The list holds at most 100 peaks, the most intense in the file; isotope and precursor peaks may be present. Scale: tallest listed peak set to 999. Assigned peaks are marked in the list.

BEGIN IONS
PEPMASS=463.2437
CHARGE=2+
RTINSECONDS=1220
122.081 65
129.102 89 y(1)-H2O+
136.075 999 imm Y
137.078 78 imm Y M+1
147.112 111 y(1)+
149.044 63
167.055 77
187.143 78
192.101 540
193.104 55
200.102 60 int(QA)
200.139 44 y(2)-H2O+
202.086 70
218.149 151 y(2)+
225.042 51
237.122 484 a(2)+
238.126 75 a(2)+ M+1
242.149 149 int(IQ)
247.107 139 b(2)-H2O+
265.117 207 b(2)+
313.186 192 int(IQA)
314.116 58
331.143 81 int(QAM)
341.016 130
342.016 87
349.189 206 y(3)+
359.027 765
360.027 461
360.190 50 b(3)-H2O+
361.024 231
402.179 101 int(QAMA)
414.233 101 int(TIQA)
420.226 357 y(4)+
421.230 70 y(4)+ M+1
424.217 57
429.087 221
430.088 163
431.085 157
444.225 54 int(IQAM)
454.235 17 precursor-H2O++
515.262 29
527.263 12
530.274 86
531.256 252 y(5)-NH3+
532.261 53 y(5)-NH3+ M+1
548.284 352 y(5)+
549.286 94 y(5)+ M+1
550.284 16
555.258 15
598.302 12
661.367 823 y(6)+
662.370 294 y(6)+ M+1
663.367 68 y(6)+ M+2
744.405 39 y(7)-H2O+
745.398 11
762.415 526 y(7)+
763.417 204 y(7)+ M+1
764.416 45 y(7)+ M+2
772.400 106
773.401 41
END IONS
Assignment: YTIQAMAK
Assignment confidence: 0.99
Modified residues: none
Calculated mass: 924.4739 Da
Backbone bonds with an ion: 7 of 7
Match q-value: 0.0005
Protein match: Importin beta-3 subunit (SS50377_15117, V6LKJ9)
Protein positions: 182-189
Protein's organism: Spironucleus salmonicida
Observed mass: 924.473 Da
Stretches of unproven order: none

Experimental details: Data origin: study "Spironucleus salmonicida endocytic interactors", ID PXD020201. Source species: Spironucleus salmonicida. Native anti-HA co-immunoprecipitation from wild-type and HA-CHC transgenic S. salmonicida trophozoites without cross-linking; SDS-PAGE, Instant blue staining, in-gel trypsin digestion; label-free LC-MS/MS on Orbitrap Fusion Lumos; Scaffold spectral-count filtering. Experimental condition: extract: native anti-HA co-immunoprecipitation eluate. Proteolysis: trypsin. Mass spectrometer used: Orbitrap Fusion Lumos.